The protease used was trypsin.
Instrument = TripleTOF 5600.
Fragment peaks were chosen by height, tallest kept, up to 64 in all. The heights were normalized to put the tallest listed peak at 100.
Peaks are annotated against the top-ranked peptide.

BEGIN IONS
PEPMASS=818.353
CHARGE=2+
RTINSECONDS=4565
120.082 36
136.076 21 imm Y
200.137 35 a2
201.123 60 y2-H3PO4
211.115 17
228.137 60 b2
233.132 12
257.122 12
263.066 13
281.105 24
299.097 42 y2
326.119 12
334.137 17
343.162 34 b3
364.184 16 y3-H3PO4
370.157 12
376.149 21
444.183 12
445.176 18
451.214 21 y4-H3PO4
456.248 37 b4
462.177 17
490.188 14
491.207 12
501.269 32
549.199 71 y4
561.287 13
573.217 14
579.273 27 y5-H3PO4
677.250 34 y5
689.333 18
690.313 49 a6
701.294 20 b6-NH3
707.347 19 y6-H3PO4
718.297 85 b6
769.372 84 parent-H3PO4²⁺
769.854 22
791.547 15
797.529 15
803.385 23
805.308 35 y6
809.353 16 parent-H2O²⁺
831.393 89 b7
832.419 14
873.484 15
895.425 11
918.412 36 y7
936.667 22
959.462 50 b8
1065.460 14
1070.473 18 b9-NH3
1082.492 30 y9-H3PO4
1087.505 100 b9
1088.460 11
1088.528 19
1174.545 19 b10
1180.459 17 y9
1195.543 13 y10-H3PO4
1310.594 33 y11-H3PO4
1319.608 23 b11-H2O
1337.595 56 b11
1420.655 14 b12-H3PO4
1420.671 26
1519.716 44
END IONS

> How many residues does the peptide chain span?
Peptide length = 13 residues.

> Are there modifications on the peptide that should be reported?
Yes. On the peptide: oxidation on M6 and phosphorylation on T12.

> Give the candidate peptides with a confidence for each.
NLDIDM(+15.99)IQQSYT(+79.97)V (near certain, 99%)